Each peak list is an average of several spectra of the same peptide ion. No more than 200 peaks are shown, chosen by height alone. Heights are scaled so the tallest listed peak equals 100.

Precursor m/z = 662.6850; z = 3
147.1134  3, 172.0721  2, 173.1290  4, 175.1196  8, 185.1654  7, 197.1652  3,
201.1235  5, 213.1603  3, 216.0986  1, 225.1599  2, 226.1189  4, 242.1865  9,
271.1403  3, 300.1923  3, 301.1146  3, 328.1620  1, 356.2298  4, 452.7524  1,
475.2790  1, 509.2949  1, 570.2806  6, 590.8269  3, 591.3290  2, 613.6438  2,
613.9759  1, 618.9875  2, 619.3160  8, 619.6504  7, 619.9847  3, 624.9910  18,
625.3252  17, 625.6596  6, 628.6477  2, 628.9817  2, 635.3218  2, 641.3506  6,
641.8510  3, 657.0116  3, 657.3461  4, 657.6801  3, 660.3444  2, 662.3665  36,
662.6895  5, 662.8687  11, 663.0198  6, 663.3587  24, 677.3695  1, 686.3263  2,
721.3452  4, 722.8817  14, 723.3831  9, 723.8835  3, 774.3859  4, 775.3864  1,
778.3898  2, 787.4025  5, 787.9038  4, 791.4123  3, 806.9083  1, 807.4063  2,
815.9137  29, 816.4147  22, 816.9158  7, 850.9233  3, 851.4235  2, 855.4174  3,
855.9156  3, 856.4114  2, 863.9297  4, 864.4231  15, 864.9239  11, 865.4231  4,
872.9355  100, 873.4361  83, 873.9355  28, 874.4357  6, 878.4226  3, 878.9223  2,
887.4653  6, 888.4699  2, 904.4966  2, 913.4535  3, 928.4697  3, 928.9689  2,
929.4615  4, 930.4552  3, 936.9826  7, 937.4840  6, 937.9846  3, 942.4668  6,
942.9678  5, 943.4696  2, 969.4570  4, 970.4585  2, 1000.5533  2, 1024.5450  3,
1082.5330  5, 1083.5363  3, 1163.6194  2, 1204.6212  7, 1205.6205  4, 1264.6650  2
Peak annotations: 175.1196 [y1], 475.2790 [y4], 677.3695 [y6], 791.4123 [y7], 904.4966 [y8], 452.7524 [y8^2], 509.2949 [y9^2], 590.8269 [y10^2], 641.3506 [y11^2], 722.8817 [y12^2], 787.4025 [y13^2], 815.9137 [y14^2], 872.9355 [y15^2], 936.9826 [y16^2], 624.9910 [y16^3], 242.1865 [b2], 356.2298 [b3], 660.3444 [y6-17], 774.3859 [y7-17], 887.4653 [y8-17], 1000.5533 [y9-17], 1163.6194 [y10-17], 1264.6650 [y11-17], 806.9083 [y14-18^2], 807.4063 [y14-17^2], 863.9297 [y15-18^2], 864.4231 [y15-17^2], 928.4697 [y16-17^2], 225.1599 [b2-17], 657.0116 [prec-17^3], 662.6895 [prec^3], 172.0721 [int(NG)], 216.0986 [int(NT)], 301.1146 [int(NGE)], 591.3290 [y10^2 isotope], 625.3252 [y16^3 isotope], 625.6596 [y16^3 2nd isotope], 641.8510 [y11^2 isotope], 657.3461 [prec-17^3 isotope], 657.6801 [prec-17^3 2nd isotope], 663.0198 [prec^3 isotope], 723.3831 [y12^2 isotope], 723.8835 [y12^2 2nd isotope], 775.3864 [y7-17 isotope], 787.9038 [y13^2 isotope], 816.4147 [y14^2 isotope], 816.9158 [y14^2 2nd isotope], 864.9239 [y15-17^2 isotope], 865.4231 [y15-17^2 2nd isotope], 873.4361 [y15^2 isotope], 873.9355 [y15^2 2nd isotope], 874.4357 [y15^2 3rd isotope], 888.4699 [y8-17 isotope], 928.9689 [y16-17^2 isotope], 929.4615 [y16-17^2 2nd isotope], 937.4840 [y16^2 isotope], 937.9846 [y16^2 2nd isotope]
Sequence: IKNGEYTYIINTTSGRR
Estimated confidence: 99%
Calculated mass: 1985.0330 Da | Order taken from the database: S14-R16

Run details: This one is from Escherichia coli. Fragmentation mode: HCD.